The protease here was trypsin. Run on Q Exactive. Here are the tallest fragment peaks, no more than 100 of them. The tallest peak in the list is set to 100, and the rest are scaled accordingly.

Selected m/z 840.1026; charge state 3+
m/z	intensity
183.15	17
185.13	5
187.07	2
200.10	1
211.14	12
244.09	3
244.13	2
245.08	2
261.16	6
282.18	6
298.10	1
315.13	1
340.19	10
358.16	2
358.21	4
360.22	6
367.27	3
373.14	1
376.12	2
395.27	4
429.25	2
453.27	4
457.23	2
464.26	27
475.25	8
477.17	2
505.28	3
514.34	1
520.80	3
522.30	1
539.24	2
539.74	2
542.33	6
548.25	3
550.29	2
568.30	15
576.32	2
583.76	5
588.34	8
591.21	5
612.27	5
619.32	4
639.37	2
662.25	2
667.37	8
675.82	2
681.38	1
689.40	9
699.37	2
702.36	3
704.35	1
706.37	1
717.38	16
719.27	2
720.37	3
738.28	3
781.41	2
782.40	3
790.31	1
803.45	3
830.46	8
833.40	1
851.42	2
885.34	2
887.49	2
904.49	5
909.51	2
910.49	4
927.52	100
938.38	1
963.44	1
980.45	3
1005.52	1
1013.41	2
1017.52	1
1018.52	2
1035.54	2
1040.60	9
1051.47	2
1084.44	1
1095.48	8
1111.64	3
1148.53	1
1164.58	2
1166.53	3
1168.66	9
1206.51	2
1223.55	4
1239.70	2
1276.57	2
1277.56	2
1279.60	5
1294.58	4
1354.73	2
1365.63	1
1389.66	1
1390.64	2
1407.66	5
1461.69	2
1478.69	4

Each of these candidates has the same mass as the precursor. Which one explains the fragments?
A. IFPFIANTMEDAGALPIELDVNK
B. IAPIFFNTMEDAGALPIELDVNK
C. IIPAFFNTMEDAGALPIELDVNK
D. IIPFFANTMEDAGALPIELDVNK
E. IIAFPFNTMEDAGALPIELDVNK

The answer is B. Matching the b and y ions to the spectrum gives 24 for A, 26 for B, 24 for C, 22 for D and 23 for E.

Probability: 99%
Fragment assignments: [(927.52, "y8"), (464.26, "y8^2+"), (183.15, "internal-PI-CO"), (717.38, "y6"), (568.30, "internal-PIELD"), (211.14, "internal-PI"), (340.19, "internal-PIE"), (1040.60, "y9"), (1168.66, "y11"), (689.40, "b6"), (588.34, "y5"), (475.25, "y4"), (830.46, "y7"), (667.37, "internal-PIELDV"), (261.16, "y2"), (360.22, "y3"), (542.33, "b5"), (282.18, "b3"), (1279.60, "b11"), (1407.66, "b13"), (185.13, "b2"), (904.49, "b8"), (1478.69, "b14"), (910.49, "y8-NH3"), (358.21, "internal-PIF"), (395.27, "b4"), (453.27, "internal-LPIE"), (619.32, "internal-PIFFN"), (244.09, "internal-DAG"), (1111.64, "y10"), (520.80, "y9^2+"), (720.37, "internal-PIFFNT"), (367.27, "a4"), (505.28, "internal-PIFF"), (803.45, "b7"), (1035.54, "b9"), (909.51, "y8-H2O"), (1164.58, "b10"), (245.08, "internal-ED"), (1354.73, "y13"), (1390.64, "b13-NH3"), (187.07, "internal-DA"), (429.25, "internal-APIF"), (576.32, "y11-NH3^2+"), (1239.70, "y12"), (358.16, "internal-ELD"), (376.12, "internal-MED"), (477.17, "internal-TMED"), (699.37, "y6-H2O"), (457.23, "internal-ELDV"), (244.13, "y2-NH3"), (1018.52, "b9-NH3"), (373.14, "internal-EDAG"), (315.13, "internal-DAGA"), (1389.66, "b13-H2O"), (200.10, "internal-AGA"), (514.34, "a5"), (1017.52, "b9-H2O")]